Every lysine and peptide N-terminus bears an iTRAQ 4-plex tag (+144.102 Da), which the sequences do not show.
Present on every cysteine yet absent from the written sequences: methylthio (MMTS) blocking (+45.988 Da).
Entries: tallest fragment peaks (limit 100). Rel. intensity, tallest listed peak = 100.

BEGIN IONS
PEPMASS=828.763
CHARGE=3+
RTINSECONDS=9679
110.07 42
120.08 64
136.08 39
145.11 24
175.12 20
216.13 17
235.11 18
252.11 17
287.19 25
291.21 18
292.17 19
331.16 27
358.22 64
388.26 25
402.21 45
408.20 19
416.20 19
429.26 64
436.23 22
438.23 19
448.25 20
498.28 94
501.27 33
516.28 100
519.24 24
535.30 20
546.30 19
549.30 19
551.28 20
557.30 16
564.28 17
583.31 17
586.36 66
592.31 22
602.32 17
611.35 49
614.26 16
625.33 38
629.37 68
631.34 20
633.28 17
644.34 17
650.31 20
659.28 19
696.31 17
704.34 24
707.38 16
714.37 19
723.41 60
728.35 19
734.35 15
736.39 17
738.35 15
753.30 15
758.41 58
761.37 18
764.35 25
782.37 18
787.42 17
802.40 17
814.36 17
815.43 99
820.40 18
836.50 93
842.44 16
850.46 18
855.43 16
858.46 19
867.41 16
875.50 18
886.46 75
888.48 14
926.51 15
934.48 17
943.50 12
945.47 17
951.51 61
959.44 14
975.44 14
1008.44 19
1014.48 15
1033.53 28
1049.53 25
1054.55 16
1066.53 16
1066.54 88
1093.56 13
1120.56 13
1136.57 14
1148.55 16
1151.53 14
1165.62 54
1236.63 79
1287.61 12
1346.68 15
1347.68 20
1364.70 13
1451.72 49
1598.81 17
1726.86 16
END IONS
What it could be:
1. AAAASLEGAFSQAVDDIHGQLLR, confident, 99%
PTMs: only the fixed ones
Chemical formula: C105[13C]3H174N31[15N]O35
Intensity explained: 51%
Backbone bonds with an ion: 16 of 22
Organism: Acidithiobacillus ferrooxidans
Neutral mass: 2483.267 Da
Residues whose order the peaks leave open: A1-A3, G19-R23
Interpreted peaks: y5 at 586.36; y6 at 723.41; y7 at 836.50; y8 at 951.51; y9 at 1066.54; y10 at 1165.62; y10++ at 583.31; y11 at 1236.63; y12 at 1364.70; y13 at 1451.72; y14 at 1598.81; y16 at 1726.86; b3 at 358.22; b4 at 429.26; b5 at 516.28; b6 at 629.37; b7 at 758.41; b8 at 815.43; b9 at 886.46; b10 at 1033.53; b11 at 1120.56; y9-NH3 at 1049.53; y12-H2O at 1346.68; y12-NH3 at 1347.68; y16-NH3++ at 855.43; b5-H2O at 498.28; b6-H2O at 611.35; F immonium at 120.08

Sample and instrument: Sample organism: Acidithiobacillus ferrooxidans ATCC 53993. Proteins were proteolysed with trypsin. Run on TripleTOF 5600.